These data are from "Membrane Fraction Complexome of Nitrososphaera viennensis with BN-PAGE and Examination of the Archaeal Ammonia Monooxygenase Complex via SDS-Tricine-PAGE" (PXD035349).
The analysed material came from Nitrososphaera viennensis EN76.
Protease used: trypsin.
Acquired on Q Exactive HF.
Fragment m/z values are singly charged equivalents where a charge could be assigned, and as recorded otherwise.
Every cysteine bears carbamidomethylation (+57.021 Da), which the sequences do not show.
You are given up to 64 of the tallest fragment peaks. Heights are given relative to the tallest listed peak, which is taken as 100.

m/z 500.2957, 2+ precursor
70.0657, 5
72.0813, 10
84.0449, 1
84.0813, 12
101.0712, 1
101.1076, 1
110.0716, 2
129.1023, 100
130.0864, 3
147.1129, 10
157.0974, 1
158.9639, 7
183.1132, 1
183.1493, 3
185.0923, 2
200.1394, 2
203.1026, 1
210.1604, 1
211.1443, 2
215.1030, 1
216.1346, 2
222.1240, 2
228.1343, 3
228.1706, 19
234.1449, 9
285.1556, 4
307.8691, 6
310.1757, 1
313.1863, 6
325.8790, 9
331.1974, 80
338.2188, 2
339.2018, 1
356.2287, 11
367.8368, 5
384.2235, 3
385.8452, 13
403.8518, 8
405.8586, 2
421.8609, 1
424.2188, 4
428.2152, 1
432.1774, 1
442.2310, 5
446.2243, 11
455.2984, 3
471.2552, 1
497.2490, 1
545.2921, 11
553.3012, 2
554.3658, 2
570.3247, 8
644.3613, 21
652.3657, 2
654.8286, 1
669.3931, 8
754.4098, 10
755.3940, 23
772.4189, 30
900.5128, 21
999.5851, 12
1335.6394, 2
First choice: VKQVVDPSK, probability 0.99
Mods: none
Molecular formula: C44H78N12O14
Error: +0.8 ppm
Bond coverage: 8 of 8
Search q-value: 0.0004
Protein match: Uncharacterized protein (NVIE_016740, A0A060HS03)
Taxon: Nitrososphaera viennensis
Precursor neutral mass: 998.577 Da
Peak identities: 147.1129 y1 | 234.1449 y2 | 331.1974 y3 | 446.2243 y4 | 545.2921 y5 | 644.3613 y6 | 772.4189 y7 | 900.5128 y8 | 228.1706 b2 | 356.2287 b3 | 455.2984 b4 | 554.3658 b5 | 669.3931 b6 | 129.1023 y1-H2O | 130.0864 y1-NH3 | 216.1346 y2-H2O | 313.1863 y3-H2O | 428.2152 y4-H2O | 215.1030 y4-NH3++ | 754.4098 y7-H2O | 755.3940 y7-NH3 | 210.1604 b2-H2O | 211.1443 b2-NH3 | 338.2188 b3-H2O | 339.2018 b3-NH3 | 652.3657 b6-NH3 | 999.5851 precursor | 157.0974 internal-PS-CO | 185.0923 internal-PS | 200.1394 internal-QV-CO | 228.1343 internal-QV | 442.2310 internal-QVVD | 70.0657 immonium P | 72.0813 immonium V | 84.0449 immonium Q-NH3 | 84.0813 immonium K-NH3 | 101.0712 immonium Q | 101.1076 immonium K